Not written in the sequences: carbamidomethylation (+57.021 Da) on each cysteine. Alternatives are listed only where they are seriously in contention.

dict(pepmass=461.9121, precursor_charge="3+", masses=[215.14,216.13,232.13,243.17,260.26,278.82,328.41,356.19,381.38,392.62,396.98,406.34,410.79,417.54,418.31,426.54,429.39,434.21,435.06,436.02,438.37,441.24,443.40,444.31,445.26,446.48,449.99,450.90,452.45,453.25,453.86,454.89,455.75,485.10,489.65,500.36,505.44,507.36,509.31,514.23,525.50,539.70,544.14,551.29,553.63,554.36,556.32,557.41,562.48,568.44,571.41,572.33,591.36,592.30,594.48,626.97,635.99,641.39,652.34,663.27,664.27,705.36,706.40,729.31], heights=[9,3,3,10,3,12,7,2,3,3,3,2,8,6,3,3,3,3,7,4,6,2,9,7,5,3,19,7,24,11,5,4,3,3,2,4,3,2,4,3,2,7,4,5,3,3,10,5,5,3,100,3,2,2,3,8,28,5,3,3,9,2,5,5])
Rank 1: IENQDEVPGVKR
Estimated confidence: very high
PTMs: none; Elemental formula: C58H98N18O21; Error: -0.7 ppm; Matched intensity: 41%; Bonds covered: 4 of 11; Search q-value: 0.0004; Neutral mass: 1382.714 Da; Residues whose order the peaks leave open: N3-E6, P8-R12
Annotation: 215.14 is a(2)+ | 243.17 is b(2)+ | 278.82 is y(5)++ | 556.32 is y(5)+ | 557.41 is y(5)+ isotope | 571.41 is y(10)++ | 626.97 is y(11)-H2O++ | 635.99 is y(11)++ | 729.31 is b(6)+

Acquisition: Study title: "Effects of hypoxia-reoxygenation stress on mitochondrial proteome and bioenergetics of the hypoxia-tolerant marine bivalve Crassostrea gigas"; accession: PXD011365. Sample source (organism): Magallana gigas. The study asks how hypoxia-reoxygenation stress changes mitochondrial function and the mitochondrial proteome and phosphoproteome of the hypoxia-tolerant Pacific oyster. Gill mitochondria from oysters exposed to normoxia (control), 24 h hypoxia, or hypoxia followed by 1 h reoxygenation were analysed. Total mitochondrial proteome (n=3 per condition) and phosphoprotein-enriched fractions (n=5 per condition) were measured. Experimental condition: material: gill mitochondria; extract: phosphoprotein-enriched mitochondrial proteins. The proteins had been digested by trypsin. The fragment scans are low resolution (about ±0.5 m/z).